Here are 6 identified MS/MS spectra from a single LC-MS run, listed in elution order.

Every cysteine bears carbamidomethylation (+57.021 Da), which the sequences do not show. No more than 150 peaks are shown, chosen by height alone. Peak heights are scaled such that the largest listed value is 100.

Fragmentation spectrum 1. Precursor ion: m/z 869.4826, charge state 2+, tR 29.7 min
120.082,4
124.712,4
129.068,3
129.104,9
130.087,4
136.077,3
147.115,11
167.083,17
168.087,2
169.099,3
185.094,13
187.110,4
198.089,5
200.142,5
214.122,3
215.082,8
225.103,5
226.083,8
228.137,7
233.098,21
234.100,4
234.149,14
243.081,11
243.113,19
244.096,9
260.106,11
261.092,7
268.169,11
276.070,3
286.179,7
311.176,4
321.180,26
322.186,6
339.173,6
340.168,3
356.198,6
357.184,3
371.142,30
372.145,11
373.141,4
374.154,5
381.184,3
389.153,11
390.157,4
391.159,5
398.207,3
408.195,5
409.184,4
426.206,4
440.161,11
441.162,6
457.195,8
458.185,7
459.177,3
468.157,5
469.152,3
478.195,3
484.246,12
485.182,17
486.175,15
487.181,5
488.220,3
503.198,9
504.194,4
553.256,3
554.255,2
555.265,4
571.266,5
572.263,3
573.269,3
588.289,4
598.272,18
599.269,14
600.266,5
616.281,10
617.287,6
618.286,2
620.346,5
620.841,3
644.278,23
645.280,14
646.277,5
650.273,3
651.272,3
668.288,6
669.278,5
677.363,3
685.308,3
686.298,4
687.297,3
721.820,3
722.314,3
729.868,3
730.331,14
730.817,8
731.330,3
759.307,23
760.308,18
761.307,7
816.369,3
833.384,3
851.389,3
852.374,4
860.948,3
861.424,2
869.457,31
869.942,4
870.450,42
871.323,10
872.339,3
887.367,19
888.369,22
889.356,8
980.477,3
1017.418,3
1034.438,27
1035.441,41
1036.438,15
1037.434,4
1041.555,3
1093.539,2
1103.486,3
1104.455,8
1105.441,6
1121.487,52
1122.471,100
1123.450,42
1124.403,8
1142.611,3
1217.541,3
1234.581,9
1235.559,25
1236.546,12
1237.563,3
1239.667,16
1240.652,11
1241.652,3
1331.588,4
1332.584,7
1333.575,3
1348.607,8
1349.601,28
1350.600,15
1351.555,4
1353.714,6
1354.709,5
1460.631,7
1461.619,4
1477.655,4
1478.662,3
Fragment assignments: 147.115 = y1 +K, 1041.555 = y9, 1142.611 = y10 +T, 1239.667 = y11 +P, 1353.714 = y12 +N, 677.363 = y12++, 187.110 = b2 +VS, 286.179 = b3 +V, 129.104 = y1-H2O, 130.087 = y1-NH3, 169.099 = b2-H2O, 268.169 = b3-H2O, 1354.709 = y12 iso1
Top candidate: VSVVNPTAQCTHALLK (confidence 90%)
Likely interfering peptide: EMQNLSFQDCYSSK (2+, m/z 868.88): 234.149 = y2, 261.092 = b2, 321.180 = y3, 389.153 = b3, 484.246 = y4, 503.198 = b4, 616.281 = b5, 644.278 = y5, 759.307 = y6, 887.367 = y7, 1034.438 = y8, 1348.607 = y11

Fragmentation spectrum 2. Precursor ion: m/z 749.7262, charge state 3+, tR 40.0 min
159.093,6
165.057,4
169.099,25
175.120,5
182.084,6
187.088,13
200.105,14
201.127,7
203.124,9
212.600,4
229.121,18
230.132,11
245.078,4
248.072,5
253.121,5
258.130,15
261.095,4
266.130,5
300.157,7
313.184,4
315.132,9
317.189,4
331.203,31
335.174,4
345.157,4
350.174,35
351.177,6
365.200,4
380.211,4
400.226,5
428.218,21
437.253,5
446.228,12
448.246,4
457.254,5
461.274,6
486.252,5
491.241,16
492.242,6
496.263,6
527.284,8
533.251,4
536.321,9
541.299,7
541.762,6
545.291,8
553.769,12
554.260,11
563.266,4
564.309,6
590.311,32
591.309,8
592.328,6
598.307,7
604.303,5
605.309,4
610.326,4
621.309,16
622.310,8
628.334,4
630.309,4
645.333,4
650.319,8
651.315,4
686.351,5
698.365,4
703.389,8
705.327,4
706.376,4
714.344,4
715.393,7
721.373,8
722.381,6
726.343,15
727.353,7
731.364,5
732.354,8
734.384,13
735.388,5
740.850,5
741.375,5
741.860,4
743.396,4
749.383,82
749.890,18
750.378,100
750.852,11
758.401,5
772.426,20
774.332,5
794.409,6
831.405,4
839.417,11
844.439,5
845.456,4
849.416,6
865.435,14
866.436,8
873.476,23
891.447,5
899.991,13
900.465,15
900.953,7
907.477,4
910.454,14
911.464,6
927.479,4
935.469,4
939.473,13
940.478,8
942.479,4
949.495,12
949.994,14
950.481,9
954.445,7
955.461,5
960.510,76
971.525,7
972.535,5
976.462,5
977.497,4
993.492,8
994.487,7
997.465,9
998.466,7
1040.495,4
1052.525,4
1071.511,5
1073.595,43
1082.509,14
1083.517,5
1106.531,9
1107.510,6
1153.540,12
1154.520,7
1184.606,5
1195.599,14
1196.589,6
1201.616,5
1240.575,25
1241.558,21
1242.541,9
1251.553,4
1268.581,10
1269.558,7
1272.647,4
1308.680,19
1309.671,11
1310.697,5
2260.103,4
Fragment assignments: 182.084 = y1 +Y, 253.121 = y2 +A, 350.174 = y3 +P, 939.473 = y8, 437.253 = b4, 536.321 = b5 +V, 794.409 = b8 +NSG, 954.445 = b9 +C, 1082.509 = b10 +Q, 541.762 = b10++, 1195.599 = b11 +L, 598.307 = b11++, 1308.680 = b12 +L, 949.495 = b17++, 533.251 = b10-NH3++, 758.401 = b14-H2O++, 891.447 = b16-NH3++, 351.177 = y3 iso1, 940.478 = y8 iso1, 949.994 = b17++ iso1, 1083.517 = b10 iso1
Top candidate: VLSHVNSGCQLLPQHQVPAY (confidence 99%)

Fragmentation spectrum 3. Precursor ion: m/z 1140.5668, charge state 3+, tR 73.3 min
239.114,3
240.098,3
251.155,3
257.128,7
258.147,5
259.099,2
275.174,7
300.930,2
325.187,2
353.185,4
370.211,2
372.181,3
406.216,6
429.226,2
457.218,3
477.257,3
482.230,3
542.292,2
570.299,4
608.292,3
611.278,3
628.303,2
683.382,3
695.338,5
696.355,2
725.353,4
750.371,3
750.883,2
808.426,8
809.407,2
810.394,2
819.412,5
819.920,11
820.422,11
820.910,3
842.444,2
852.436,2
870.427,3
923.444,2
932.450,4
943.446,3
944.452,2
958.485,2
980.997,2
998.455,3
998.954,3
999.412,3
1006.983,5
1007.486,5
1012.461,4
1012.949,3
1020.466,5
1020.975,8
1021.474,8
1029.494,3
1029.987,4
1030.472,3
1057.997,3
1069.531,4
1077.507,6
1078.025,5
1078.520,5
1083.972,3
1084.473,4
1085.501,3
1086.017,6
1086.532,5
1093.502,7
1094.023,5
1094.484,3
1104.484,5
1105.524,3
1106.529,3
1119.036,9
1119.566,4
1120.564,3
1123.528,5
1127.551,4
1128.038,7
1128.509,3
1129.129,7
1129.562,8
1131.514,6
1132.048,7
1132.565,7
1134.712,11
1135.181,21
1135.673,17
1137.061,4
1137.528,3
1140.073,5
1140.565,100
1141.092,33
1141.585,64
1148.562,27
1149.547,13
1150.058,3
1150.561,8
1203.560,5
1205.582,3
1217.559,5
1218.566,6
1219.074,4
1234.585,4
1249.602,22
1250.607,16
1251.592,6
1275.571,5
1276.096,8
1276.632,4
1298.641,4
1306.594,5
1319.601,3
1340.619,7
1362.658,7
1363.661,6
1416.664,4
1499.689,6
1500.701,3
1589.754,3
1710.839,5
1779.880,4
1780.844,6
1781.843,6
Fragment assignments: 275.174 = y2 +QK, 406.216 = y3 +M, 477.257 = y4 +A, 608.292 = y5 +M, 808.426 = y7 +LS, 923.444 = y8 +D, 1148.562 = y10 +PQ, 1249.602 = y11 +T, 1362.658 = y12 +I, 750.371 = y13++ +H, 943.446 = y17++, 1057.997 = y19++ +TQ, 1093.502 = y20++ +A, 257.128 = b2 +QQ, 370.211 = b3 +I, 628.303 = b5 +EE, 870.427 = b7 +LE, 1234.585 = b10 +NHL, 1029.494 = b18++, 1086.017 = b19++ +I, 258.147 = y2-NH3, 1131.514 = y10-NH3, 998.455 = y18-H2O++, 239.114 = b2-H2O, 240.098 = b2-NH3, 353.185 = b3-NH3, 482.230 = b4-NH3, 611.278 = b5-NH3, 1104.484 = b9-NH3, 1217.559 = b10-NH3, 695.338 = b12-NH3++, 1020.466 = b18-H2O++, 1020.975 = b18-NH3++, 1077.507 = b19-NH3++, 1127.551 = b20-H2O++, 1128.038 = b20-NH3++, 1140.565 = precursor+++, 372.181 = internal IEE, 998.954 = y18-H2O++ iso1, 1021.474 = b18-NH3++ iso1, 1029.987 = b18++ iso1, 1218.566 = b10-NH3 iso1, 1250.607 = y11 iso1, 1363.661 = y12 iso1
Top candidate: QQIEELENHLATQANNSHITPQDLSMAMQK (confidence 99%)

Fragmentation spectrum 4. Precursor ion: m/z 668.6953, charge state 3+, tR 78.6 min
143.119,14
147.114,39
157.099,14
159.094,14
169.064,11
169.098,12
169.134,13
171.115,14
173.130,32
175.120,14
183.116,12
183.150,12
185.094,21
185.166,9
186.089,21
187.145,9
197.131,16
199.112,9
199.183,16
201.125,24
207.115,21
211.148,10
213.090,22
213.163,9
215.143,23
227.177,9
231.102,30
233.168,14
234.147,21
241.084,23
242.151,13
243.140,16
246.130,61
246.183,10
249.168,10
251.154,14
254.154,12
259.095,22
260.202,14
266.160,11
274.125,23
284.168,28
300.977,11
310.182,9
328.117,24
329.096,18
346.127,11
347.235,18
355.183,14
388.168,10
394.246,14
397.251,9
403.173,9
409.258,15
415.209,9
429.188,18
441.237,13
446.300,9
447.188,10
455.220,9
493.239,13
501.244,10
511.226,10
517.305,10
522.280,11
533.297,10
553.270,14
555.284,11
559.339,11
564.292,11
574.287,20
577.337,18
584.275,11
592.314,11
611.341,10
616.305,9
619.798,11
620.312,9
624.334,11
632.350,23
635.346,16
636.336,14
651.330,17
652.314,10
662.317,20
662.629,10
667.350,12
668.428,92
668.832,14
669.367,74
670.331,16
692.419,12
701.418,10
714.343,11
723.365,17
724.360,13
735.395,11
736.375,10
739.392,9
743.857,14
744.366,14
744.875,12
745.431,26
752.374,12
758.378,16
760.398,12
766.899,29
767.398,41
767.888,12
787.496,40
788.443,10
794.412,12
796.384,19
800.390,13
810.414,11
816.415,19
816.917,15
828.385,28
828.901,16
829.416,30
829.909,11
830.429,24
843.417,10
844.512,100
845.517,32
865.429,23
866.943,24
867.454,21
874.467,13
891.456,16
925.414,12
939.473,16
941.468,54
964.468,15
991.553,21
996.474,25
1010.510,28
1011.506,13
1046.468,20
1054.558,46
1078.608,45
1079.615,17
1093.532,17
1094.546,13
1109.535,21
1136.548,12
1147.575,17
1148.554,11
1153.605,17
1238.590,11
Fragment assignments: 147.114 = y1 +K, 234.147 = y2 +S, 347.235 = y3 +L, 533.297 = y5 +EG, 632.350 = y6 +V, 745.431 = y7 +L, 844.512 = y8 +V, 186.089 = b2 +AN, 169.064 = b2-NH3, 584.275 = b6-NH3, 845.517 = y8 iso1
Top candidate: ANQTSVGCTQLVLVEGLSK (confidence 90%)

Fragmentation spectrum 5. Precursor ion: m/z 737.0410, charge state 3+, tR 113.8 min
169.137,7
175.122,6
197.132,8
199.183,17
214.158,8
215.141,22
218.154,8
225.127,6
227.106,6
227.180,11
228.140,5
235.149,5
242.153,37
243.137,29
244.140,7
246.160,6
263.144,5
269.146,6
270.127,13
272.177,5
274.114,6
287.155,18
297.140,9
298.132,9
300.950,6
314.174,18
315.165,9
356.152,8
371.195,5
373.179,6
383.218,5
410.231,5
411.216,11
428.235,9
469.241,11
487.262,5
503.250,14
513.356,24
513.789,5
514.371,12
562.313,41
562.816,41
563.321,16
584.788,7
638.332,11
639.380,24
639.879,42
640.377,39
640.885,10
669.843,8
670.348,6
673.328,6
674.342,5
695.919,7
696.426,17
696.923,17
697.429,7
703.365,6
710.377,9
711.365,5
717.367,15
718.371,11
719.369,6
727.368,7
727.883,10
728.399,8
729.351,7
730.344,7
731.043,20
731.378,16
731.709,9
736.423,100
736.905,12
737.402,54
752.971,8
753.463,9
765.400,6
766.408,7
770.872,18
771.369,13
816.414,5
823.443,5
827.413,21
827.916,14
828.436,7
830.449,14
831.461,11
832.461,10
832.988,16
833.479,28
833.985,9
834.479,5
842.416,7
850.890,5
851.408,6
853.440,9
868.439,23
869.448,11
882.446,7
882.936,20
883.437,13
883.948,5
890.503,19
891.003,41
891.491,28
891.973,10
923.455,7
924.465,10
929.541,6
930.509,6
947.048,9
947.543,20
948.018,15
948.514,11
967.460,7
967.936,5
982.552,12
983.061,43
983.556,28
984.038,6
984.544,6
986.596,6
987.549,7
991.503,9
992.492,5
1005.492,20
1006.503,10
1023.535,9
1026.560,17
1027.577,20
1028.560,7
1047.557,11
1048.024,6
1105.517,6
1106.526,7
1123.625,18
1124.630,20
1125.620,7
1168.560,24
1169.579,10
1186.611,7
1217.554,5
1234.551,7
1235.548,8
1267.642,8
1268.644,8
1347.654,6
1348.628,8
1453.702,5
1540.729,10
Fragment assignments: 218.154 = y2 +AK, 638.332 = y5 +YEQ, 868.439 = y7 +MV, 1005.492 = y8 +H, 503.250 = y8++, 1168.560 = y9 +Y, 584.788 = y9++, 1267.642 = y10 +V, 669.843 = y11++ +A, 1453.702 = y12 +D, 1540.729 = y13 +S, 770.872 = y13++, 827.413 = y14++ +I, 428.235 = b3 +QWI, 851.408 = y7-NH3, 882.446 = y15-H2O++, 882.936 = y15-NH3++, 297.140 = b2-H2O, 410.231 = b3-H2O, 411.216 = b3-NH3, 853.440 = b7-H2O, 924.465 = b8-H2O, 1023.535 = b9-H2O, 1186.611 = b10-H2O, 923.455 = b15-H2O++, 287.155 = a2, 731.043 = precursor-H2O+++, 670.348 = y11++ iso1, 731.378 = precursor-H2O+++ iso1, 731.709 = precursor-H2O+++ iso2, 771.369 = y13++ iso1, 827.916 = y14++ iso1, 869.448 = y7 iso1, 883.437 = y15-NH3++ iso1, 1006.503 = y8 iso1, 1268.644 = y10 iso1
Top candidate: QWIQISDAVYHMVYEQAK (confidence 90%)

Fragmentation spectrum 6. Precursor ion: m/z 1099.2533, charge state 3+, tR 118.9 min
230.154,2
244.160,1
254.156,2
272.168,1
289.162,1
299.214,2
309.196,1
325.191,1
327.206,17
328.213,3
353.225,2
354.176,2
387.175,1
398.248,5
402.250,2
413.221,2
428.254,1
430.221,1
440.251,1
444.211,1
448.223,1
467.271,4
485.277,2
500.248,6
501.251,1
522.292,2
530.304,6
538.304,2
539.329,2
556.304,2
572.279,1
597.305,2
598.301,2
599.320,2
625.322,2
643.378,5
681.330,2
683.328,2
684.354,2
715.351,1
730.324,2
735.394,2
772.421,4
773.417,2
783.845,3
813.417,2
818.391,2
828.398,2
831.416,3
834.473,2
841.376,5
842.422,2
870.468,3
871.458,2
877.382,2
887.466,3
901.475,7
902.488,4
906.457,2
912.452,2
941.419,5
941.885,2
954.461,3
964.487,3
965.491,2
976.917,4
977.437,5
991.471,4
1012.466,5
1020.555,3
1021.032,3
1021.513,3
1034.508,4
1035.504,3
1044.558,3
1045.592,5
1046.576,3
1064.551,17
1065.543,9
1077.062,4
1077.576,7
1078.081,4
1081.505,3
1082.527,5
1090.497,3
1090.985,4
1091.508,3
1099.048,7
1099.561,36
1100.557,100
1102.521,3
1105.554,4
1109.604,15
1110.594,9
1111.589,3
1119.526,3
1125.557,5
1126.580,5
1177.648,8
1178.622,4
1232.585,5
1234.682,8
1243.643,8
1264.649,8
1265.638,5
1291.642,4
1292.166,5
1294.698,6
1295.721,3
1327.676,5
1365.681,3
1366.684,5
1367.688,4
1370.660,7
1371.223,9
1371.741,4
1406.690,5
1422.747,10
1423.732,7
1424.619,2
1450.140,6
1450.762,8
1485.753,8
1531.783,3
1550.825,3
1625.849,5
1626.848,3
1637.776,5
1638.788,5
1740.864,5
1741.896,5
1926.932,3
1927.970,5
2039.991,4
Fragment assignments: 500.248 = y4, 599.320 = y5 +V, 870.468 = y8 +SLA, 1109.604 = y11 +PAA, 1294.698 = y13 +GK, 1625.849 = y16 +MSL, 1740.864 = y17 +D, 1926.932 = y18 +W, 1077.062 = y20++ +IL, 1291.642 = y24++, 327.206 = b3 +NVL, 485.277 = b5 +AS, 556.304 = b6 +A, 309.196 = b3-H2O, 538.304 = b6-H2O, 625.322 = b7-H2O, 1125.557 = b12-H2O, 501.251 = y4 iso1, 1626.848 = y16 iso1
Top candidate: NVLASASADNTVILWDMSLGKPAASLAVHTDK (confidence 90%)

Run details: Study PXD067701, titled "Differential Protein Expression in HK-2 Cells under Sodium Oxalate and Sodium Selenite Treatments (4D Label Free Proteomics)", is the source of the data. Sample: Homo sapiens. Conditions of this sample: strain: HK-2; material: cells. Digestion enzyme: trypsin. The instrument in this experiment was Q Exactive; ions were fragmented by HCD.